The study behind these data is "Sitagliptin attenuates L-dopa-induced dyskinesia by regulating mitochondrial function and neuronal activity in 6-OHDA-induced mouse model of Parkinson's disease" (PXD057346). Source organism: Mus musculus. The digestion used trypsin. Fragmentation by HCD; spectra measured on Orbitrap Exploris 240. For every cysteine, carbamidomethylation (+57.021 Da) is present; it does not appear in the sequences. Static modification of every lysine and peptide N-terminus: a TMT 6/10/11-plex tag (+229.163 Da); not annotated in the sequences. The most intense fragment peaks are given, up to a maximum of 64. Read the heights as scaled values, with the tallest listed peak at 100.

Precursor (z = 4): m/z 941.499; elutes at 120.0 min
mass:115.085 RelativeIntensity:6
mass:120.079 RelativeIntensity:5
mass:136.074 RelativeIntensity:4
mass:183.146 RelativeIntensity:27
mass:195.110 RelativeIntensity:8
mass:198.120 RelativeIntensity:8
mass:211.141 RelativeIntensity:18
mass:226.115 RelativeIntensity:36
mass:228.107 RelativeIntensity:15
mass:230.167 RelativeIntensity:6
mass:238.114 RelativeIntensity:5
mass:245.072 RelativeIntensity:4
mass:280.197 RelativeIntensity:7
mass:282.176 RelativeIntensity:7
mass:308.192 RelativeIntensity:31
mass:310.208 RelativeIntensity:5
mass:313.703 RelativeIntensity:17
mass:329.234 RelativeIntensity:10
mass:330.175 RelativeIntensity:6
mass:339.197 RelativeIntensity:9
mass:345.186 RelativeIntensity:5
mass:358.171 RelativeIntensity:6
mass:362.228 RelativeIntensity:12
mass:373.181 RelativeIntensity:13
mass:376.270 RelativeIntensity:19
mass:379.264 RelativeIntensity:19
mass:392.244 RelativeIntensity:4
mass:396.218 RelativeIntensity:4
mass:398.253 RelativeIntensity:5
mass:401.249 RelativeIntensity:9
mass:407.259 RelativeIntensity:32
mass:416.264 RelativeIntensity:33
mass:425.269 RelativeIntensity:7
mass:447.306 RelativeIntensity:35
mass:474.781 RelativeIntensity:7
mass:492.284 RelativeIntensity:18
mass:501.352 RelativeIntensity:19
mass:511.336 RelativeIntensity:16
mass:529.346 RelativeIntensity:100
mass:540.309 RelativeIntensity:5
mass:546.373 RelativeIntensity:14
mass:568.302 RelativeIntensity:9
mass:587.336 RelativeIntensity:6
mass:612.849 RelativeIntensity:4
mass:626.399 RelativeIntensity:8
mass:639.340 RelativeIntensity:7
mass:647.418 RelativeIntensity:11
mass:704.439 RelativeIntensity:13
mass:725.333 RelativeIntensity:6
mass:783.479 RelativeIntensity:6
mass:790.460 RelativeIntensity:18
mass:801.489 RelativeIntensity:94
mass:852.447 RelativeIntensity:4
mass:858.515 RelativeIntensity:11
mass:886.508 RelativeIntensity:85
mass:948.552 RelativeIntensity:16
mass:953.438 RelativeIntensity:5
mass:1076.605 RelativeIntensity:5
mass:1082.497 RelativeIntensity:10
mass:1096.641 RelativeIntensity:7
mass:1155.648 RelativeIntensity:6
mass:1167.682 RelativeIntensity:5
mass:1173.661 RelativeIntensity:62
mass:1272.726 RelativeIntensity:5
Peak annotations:
376.270 → y1 +K
447.306 → y2 +A
546.373 → y3 +V
647.418 → y4 +T
704.439 → y5 +G
801.489 → y6 +P
401.249 → y6(2+)
948.552 → y7 +F
474.781 → y7(2+)
1076.605 → y8 +Q
1173.661 → y9 +P
587.336 → y9(2+)
1272.726 → y10 +V
790.460 → y13(2+) +PPI
329.234 → b1 +V
416.264 → b2 +S
529.346 → b3 +I
626.399 → b4 +P
886.508 → b6 +PY
1096.641 → b8 +PI
1167.682 → b9 +A
783.479 → y6-H2O
392.244 → y6-H2O(2+)
1155.648 → y9-H2O
398.253 → b2-H2O
511.336 → b3-H2O
501.352 → a3
858.515 → a6
183.146 → int(IP-CO)
195.110 → int(PP)
198.120 → int(PQ-CO)
211.141 → int(IP)
226.115 → int(PQ)
245.072 → int(DE)
282.176 → int(PIA)
308.192 → int(IPP)
310.208 → int(PIV)
339.197 → int(PIAG)
358.171 → int(PPY)
373.181 → int(PQF)
396.218 → int(PIAGG)
407.259 → int(PPIV)
568.302 → int(PPYPI)
639.340 → int(PPYPIA)
120.079 → immonium F
136.074 → immonium Y
230.167 → intact tag
Peptide candidates:
1. VSIPPYPIAGGVDDLDEDTPPIVPQFPGTVAK (99%)
PTMs: only the fixed ones
Monoisotopic mass: 3762.0173 Da
Share of listed intensity explained: 85%
Cleavages seen: 18 of 31
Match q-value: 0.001
Residues whose order the peaks leave open: P5-Y6, P7-I8, G10-T19, P20-I22